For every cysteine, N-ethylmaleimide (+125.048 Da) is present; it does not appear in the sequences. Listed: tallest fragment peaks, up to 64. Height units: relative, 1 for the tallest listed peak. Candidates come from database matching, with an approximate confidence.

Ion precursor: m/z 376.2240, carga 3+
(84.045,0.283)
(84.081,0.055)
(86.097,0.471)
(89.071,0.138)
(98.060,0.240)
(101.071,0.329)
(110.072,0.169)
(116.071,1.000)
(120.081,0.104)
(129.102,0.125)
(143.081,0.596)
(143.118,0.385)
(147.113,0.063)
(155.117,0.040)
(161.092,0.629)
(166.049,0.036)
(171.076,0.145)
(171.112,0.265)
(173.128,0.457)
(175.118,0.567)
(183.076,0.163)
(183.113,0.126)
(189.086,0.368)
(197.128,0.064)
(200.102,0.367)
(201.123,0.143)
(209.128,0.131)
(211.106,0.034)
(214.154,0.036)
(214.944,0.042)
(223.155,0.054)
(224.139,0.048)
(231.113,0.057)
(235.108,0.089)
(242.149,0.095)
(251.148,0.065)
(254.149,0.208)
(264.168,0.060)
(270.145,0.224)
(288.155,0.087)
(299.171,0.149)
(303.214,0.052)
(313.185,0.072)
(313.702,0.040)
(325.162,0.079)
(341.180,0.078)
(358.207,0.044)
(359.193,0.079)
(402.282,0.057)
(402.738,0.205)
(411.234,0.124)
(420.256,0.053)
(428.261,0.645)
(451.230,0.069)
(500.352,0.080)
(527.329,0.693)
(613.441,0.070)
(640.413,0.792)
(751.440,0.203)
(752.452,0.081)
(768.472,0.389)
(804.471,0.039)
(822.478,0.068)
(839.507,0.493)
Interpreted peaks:
ion	m/z
y1	175.118
y8	839.507
y8++	420.256
b2	201.123
b3	288.155
b4	359.193
y8-NH3	822.478
b2-H2O	183.113
b3-H2O	270.145
b4-H2O	341.180
b8-NH3	751.440
a2	173.128
Imm-K-NH3	84.081
Imm-L/I	86.097
Peptide: LSSAAPKLSPR (50%)

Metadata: Source species: Rattus norvegicus. The sample: material: cardiac mitochondria; treatment: ex vivo ischemia-reperfusion; medium: hyperglycemic Krebs-Henseleit buffer. Protein digestion was performed with trypsin. Acquired on Q Exactive HF.